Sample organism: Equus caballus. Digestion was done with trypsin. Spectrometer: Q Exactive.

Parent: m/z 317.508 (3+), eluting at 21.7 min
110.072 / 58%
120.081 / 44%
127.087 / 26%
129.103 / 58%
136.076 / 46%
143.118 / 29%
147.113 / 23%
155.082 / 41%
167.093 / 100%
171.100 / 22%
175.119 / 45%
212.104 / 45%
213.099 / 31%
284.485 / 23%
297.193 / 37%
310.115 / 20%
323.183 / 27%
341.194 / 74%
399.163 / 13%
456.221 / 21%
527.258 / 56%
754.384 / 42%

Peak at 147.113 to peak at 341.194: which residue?
The residue matching the gap of 194.081 is histidine (H) with carbamidomethylation, residue mass 194.080.

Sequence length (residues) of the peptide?
It contains 9 residues.

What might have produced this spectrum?
1. VPGGLADH(cam)K | 90%

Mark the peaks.
110.072: immonium H | 129.103: y1-H2O | 147.113: y1 | 171.100: y2(2+) | 212.104: PGG internal | 284.485: y8(3+) | 323.183: y2-H2O | 341.194: y2 | 456.221: y3 | 527.258: y4 | 754.384: y7